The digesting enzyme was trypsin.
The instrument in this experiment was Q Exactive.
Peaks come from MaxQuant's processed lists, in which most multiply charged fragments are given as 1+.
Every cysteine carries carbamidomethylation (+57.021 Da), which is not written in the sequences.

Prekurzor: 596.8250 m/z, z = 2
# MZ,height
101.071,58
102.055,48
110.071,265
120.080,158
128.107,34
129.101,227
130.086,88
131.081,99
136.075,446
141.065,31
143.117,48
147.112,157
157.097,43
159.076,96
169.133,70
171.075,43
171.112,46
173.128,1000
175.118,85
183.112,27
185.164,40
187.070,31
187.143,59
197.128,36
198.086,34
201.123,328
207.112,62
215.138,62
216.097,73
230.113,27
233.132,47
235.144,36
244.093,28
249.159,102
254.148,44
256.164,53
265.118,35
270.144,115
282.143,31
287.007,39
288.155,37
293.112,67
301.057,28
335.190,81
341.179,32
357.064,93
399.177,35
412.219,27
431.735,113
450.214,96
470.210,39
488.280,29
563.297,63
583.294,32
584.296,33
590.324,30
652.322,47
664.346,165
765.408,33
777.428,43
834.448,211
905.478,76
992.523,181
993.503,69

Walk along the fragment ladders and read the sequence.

Precursor at m/z 596.8250 and 2+, hence neutral mass 1191.635 Da.

Beginning at water plus a proton (19.018), read the y ions from the C-terminus:
y1 147.112: +128.094 = K
y3 335.190: +188.078 = perhaps G + M, or S + T (order unknown)
y4 450.214: +115.024 = D
y5 563.297: +113.083 = L/I
y6 664.346: +101.049 = T
y7 777.428: +113.082 = L/I
y8 834.448: +57.020 = G
y9 905.478: +71.030 = A
y10 992.523: +87.045 = S
Last y ion to whole peptide (MH+): 200.12 = perhaps L/I + S, or T + V (order unknown)

b ions: N-terminus first, starting mass one proton (1.007):
b2 201.123: +200.116 = perhaps L/I + S, or T + V (order unknown)
b3 288.155: +87.032 = S

These steps get as far as [200.116]SAGLTLD[188.078]K, leaving the gaps open. Leu and Ile weigh the same, so both are written L.

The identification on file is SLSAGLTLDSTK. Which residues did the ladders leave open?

200.116 Da is SL, whose residues add up to 200.116.
188.078 Da is ST, whose residues add up to 188.080.
The whole peptide comes to 1191.635 Da, against 1191.635 measured.

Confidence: 0.99
Annotation: {"129.10": "y1-H2O", "130.09": "y1-NH3", "131.08": "int SA-CO", "141.07": "int SA-H2O", "143.12": "int GL-CO", "147.11": "y1", "159.08": "int SA", "171.11": "int GL", "173.13": "a2", "183.11": "b2-H2O", "187.14": "int LT-CO", "197.13": "int LT-H2O", "198.09": "int SAG-H2O", "201.12": "b2", "215.14": "int LT", "216.10": "int SAG", "270.14": "b3-H2O", "288.16": "b3", "335.19": "y3", "341.18": "b4-H2O", "450.21": "y4", "563.30": "y5", "664.35": "y6", "777.43": "y7", "834.45": "y8", "905.48": "y9", "992.52": "y10"}